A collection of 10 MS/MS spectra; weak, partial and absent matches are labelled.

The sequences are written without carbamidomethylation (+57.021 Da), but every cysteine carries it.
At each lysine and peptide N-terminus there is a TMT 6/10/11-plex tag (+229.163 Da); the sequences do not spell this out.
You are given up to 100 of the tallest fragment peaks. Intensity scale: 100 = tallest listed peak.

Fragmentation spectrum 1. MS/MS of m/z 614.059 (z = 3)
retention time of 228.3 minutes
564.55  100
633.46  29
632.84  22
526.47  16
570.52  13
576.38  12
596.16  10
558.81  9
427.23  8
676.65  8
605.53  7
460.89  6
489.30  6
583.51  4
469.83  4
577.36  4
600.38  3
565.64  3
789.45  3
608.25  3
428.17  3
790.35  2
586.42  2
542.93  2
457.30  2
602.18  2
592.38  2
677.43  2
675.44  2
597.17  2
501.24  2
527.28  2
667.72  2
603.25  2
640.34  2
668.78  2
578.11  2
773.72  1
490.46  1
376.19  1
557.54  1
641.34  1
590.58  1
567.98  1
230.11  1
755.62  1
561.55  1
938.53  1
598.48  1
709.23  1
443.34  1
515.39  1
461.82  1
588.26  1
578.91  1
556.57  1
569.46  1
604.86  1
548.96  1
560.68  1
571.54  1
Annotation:
457.30 b2
460.89 b7-H2O²⁺
469.83 b7²⁺
489.30 y2
490.46 y2 M+1
526.47 b8²⁺ or a3
558.81 y8²⁺
576.38 y3
577.36 y3 M+1
608.25 precursor-H2O³⁺
632.84 b10²⁺
675.44 y4
676.65 b11²⁺
789.45 y5
Match: NIPGITLLNVSKL
Chance of being right: 0.90
Share of listed intensity explained: 29%

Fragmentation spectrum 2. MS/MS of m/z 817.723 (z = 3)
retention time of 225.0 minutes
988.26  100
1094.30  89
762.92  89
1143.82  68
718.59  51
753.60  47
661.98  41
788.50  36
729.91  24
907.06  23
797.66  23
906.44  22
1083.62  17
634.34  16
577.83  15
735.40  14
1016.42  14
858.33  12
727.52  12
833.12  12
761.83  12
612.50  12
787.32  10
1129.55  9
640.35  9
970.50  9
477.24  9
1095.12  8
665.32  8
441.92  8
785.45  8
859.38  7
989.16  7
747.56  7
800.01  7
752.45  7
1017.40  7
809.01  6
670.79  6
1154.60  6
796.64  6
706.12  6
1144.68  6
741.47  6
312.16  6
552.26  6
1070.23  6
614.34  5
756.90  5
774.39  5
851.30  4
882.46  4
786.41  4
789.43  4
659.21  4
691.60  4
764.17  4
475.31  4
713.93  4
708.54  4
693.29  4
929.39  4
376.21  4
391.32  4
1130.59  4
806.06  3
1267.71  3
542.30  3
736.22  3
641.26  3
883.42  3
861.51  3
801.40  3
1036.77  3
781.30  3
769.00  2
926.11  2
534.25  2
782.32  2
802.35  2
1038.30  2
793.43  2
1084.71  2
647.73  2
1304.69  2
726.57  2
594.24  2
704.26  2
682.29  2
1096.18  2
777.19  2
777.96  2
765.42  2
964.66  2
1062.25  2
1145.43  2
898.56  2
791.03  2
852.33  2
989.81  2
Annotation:
477.24 y4
612.50 b9²⁺
640.35 y5
641.26 y5 M+1
661.98 b10²⁺
682.29 b4
718.59 b11²⁺
761.83 b12²⁺
781.30 b5
787.32 y6
788.50 b13-H2O²⁺
797.66 b13²⁺
833.12 b14²⁺
858.33 y7
859.38 y7 M+1
882.46 b6
883.42 b6 M+1
906.44 b15²⁺
929.39 y8
988.26 b16²⁺
1016.42 y9
1017.40 y9 M+1
1094.30 b18²⁺
1129.55 y10
1130.59 y10 M+1
1143.82 b19²⁺
Match: HGEEVTPEDVLSAAM(ox)YPDVF
Chance of being right: 0.99
Share of listed intensity explained: 52%
Source protein: Pyruvate carboxylase, mitochondrial (Pc, P52873)

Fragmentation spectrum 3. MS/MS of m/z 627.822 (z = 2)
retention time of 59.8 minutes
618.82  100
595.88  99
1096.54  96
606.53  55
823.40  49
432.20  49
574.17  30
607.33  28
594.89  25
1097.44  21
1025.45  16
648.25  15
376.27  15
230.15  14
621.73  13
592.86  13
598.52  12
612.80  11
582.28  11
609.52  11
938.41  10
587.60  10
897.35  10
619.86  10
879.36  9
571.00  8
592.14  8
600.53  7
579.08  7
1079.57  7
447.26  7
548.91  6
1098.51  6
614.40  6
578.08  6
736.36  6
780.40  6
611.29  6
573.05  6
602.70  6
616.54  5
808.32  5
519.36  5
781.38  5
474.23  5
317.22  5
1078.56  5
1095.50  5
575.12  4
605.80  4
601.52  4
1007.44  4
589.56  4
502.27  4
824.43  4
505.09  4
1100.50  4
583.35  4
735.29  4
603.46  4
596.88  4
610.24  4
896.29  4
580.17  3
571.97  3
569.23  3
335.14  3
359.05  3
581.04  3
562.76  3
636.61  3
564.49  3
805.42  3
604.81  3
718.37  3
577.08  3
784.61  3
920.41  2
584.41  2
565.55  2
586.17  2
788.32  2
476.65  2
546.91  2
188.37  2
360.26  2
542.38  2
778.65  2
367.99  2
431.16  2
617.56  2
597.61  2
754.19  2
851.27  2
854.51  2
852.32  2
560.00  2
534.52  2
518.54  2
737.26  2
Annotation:
317.22 b1
376.27 y1
432.20 b2
447.26 y2
519.36 b3
607.33 y3
618.82 precursor-H2O²⁺
648.25 b4
718.37 y4-H2O
736.36 y4
737.26 y4 M+1
805.42 y5-H2O
808.32 b5
823.40 y5
824.43 y5 M+1
879.36 b6
920.41 y6-H2O
938.41 y6
Match: SDSECAK
Chance of being right: 0.99
Share of listed intensity explained: 31%
Source protein: RNA-binding protein 39 (Rbm39, Q5BJP4)

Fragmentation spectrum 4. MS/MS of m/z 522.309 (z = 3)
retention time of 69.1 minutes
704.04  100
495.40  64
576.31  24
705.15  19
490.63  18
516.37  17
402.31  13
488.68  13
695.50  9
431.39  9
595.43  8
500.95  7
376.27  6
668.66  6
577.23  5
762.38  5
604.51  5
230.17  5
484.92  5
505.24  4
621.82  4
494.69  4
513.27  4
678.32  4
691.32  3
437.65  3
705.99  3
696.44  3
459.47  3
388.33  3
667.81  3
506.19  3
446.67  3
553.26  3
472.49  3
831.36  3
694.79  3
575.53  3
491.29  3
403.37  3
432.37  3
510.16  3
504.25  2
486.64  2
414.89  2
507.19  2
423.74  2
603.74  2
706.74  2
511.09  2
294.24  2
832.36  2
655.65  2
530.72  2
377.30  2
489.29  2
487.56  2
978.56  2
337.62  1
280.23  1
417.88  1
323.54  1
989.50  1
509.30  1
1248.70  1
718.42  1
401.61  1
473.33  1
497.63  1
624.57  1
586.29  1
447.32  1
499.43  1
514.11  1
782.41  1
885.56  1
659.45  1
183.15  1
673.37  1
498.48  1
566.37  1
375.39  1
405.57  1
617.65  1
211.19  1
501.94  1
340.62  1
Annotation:
376.27 y1
377.30 y1 M+1
402.31 b3²⁺
495.40 b5²⁺
505.24 y2
516.37 precursor-H2O³⁺
576.31 y3
577.23 y3 M+1
595.43 b7²⁺
691.32 y4
762.38 y5
Match: KSEADAEK
Chance of being right: 0.99
Share of listed intensity explained: 32%

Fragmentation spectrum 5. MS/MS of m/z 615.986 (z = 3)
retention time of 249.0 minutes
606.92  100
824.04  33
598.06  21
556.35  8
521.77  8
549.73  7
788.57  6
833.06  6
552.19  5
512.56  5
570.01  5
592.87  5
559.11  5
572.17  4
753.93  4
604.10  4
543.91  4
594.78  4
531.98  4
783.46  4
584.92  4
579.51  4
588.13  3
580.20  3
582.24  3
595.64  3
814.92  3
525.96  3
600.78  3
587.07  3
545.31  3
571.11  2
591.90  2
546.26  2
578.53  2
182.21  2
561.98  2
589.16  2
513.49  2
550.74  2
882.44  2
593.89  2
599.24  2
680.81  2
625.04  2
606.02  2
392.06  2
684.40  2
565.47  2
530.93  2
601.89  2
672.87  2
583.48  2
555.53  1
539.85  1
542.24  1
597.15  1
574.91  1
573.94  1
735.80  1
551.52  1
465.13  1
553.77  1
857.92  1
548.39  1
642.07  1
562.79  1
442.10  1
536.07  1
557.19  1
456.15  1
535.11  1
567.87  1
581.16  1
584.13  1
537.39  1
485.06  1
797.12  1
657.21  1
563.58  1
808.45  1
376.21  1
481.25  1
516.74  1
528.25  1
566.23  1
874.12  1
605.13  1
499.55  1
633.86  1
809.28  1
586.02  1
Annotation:
556.35 b8²⁺
598.06 b9-H2O²⁺
606.92 b9²⁺
753.93 b11²⁺
783.46 b5
824.04 b13-H2O²⁺
833.06 b13²⁺
Match: DIILVVDNTFM(ox)SAY
Chance of being right: 0.85
Share of listed intensity explained: 49%
Source protein: Cystathionine gamma-lyase (Cth, P18757)

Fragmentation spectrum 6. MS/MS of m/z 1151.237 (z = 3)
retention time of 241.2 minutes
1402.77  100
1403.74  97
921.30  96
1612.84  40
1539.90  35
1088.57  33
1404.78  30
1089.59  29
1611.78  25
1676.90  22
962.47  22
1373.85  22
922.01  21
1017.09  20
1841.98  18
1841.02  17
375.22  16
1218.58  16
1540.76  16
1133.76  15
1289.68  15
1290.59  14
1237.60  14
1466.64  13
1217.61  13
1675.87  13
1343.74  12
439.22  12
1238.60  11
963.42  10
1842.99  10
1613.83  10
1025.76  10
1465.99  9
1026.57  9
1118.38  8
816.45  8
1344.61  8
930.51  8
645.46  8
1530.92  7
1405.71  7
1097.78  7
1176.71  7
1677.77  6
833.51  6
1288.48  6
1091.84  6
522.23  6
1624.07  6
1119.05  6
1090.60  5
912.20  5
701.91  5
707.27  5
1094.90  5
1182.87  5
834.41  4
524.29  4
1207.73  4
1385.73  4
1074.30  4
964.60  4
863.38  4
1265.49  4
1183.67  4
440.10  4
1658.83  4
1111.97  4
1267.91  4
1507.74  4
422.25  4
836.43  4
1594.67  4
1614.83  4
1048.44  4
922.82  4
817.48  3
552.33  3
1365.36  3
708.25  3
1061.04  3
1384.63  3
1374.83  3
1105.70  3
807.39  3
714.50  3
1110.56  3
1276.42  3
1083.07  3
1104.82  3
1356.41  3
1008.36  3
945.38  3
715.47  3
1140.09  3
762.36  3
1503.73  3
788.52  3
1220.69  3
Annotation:
375.22 y4
522.23 y5
707.27 y7
788.52 y8-H2O
863.38 y9
921.30 b17²⁺
1088.57 y11
1089.59 y11 M+1
1118.38 b21²⁺
1176.71 b10
1217.61 y12
1289.68 b11
1290.59 b11 M+1
1402.77 b12
1403.74 b12 M+1
1465.99 b28²⁺
1611.78 y16
1841.02 b17
1841.98 b17 M+1
Match: LSLSGDDSGDLLPGGNLPPEAEPQGVNAFPATS
Chance of being right: 0.90
Share of listed intensity explained: 45%
Source protein: IgG receptor FcRn large subunit p51 (Fcgrt, P13599)

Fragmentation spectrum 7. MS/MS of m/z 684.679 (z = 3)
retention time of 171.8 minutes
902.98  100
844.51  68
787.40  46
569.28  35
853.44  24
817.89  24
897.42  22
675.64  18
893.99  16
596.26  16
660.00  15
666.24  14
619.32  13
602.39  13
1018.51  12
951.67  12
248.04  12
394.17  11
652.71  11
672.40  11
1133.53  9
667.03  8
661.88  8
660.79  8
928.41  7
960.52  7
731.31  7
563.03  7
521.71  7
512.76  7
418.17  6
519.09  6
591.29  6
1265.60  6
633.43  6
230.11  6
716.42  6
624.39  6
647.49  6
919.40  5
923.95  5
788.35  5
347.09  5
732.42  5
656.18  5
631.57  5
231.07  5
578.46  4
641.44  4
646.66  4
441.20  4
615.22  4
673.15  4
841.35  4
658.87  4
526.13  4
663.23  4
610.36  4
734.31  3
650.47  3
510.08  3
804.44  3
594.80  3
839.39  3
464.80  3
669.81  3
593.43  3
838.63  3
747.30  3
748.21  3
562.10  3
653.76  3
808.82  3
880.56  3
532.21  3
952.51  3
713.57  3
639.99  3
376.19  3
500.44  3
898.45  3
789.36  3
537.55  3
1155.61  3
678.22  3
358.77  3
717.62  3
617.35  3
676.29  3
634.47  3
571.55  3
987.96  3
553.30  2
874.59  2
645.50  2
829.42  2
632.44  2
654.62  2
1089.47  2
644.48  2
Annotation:
248.04 y2
347.09 y3
394.17 b5²⁺
418.17 y4
519.09 y5
569.28 b9-H2O²⁺
617.35 b3
660.00 b10²⁺
734.31 y7
787.40 b5
788.35 b5 M+1
817.89 b13²⁺
844.51 b14-H2O²⁺
853.44 b14²⁺
893.99 b15-H2O²⁺
897.42 y8
898.45 y8 M+1
902.98 b15²⁺
951.67 b16-H2O²⁺
1155.61 b9
1265.60 y12
Match: INCVAPGTIYSQTAVDN
Chance of being right: 0.90
Share of listed intensity explained: 52%
Source protein: Peroxisomal trans-2-enoyl-CoA reductase (Pecr, Q9WVK3)

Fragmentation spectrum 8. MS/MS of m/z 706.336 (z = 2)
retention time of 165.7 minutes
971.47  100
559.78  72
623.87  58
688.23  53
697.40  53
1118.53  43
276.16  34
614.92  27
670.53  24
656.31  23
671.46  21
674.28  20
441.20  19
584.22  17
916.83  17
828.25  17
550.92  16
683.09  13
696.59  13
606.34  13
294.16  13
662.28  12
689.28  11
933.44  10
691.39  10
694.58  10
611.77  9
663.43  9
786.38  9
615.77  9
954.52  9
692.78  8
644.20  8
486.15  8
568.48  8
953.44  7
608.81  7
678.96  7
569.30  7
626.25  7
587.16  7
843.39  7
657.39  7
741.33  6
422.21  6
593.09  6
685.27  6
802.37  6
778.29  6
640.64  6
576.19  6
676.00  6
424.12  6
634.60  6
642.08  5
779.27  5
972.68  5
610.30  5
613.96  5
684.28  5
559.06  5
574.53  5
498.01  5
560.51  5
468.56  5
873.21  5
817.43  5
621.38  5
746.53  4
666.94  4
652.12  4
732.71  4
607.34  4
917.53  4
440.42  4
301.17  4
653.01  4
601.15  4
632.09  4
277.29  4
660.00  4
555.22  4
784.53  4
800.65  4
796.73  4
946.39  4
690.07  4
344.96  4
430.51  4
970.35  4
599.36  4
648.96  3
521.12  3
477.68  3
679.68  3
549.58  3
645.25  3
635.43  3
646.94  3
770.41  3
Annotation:
276.16 y2-H2O
294.16 y2
301.17 b1
441.20 y3
569.30 y4
584.22 b4
626.25 y5
697.40 precursor-H2O²⁺
741.33 y6
786.38 b6
828.25 y7
843.39 b7
953.44 b8-H2O
954.52 b8-NH3
971.47 b8
1118.53 b9
Match: AGPESDGQFQF
Chance of being right: 0.99
Share of listed intensity explained: 32%

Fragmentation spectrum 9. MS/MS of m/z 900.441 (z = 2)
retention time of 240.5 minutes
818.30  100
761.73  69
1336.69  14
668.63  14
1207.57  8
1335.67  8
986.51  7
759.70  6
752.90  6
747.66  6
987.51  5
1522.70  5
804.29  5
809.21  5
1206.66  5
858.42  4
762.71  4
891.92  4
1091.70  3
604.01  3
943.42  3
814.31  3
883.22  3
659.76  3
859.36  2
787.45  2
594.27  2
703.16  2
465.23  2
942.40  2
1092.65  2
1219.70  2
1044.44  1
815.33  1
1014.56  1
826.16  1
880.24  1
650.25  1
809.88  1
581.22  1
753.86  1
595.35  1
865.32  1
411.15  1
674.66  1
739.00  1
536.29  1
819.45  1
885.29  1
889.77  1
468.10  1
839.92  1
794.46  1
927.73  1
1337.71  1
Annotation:
465.23 y3
594.27 y4
814.31 y6
815.33 y6 M+1
858.42 b6
859.36 b6 M+1
986.51 b7
1206.66 b9
1335.67 b10
Match: LDSQNAQGYEWIF
Chance of being right: 0.85
Share of listed intensity explained: 10%
Source protein: Twinfilin-1 (Twf1, Q5RJR2)

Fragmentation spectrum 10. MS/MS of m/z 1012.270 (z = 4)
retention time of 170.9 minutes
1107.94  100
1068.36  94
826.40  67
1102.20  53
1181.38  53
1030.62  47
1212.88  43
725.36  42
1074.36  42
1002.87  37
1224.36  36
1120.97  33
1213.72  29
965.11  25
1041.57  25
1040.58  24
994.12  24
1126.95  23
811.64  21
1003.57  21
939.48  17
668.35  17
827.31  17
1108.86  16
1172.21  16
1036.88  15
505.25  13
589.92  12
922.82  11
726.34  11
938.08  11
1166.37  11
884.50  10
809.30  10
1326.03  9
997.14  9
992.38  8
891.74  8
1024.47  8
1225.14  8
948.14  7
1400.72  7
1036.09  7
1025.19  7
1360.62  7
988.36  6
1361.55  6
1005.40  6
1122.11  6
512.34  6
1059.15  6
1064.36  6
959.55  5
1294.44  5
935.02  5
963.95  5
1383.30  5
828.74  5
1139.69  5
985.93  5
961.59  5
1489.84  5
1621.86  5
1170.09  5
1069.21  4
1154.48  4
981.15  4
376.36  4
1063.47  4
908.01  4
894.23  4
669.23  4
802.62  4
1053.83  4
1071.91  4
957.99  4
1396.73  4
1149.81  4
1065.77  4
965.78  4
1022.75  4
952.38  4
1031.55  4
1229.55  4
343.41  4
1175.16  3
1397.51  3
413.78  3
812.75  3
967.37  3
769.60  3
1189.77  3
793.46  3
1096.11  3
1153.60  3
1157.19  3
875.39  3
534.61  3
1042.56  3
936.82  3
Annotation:
376.36 y1
413.78 y5²⁺
505.25 y2
589.92 b8²⁺
668.35 y3
669.23 y3 M+1
725.36 y4
726.34 y4 M+1
811.64 y12²⁺
826.40 y5
827.31 y5 M+1
939.48 y6
965.11 b21³⁺
1002.87 b22³⁺
1036.88 y23³⁺
1040.58 y7
1107.94 y25³⁺ or b25³⁺
1153.60 y8
1181.38 b27³⁺
1212.88 b17²⁺
1224.36 b28³⁺
1360.62 y20²⁺
1396.73 y10
1621.86 y12
Match: LEHDVNIQFPDKDDGNQPQDQITITGYEK via the M+1 peak
Chance of being right: 0.45
Lower-ranked matches: LEHDVNIQFPDKDDGN(deam)QPQDQITITGYEK - 0.20; LEHDVN(deam)IQFPDKDDGNQPQDQITITGYEK - 0.15

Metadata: Derived from Rattus norvegicus. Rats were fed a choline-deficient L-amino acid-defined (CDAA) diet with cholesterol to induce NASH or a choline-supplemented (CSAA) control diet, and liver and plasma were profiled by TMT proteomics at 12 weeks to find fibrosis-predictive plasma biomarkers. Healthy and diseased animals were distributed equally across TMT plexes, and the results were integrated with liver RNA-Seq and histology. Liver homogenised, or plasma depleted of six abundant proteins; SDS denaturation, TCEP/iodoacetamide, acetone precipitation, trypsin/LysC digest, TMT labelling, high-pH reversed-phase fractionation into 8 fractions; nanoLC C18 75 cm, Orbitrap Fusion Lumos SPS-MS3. Sample details: strain: Han Wistar (RjHan:WI); time: 12 weeks on diet; diet: CDAA and CSAA animals mixed in one TMT plex. Enzymatic digestion was performed using trypsin. Setup: Orbitrap Fusion Lumos, CID. Expect fragment mass errors of up to 0.5 m/z.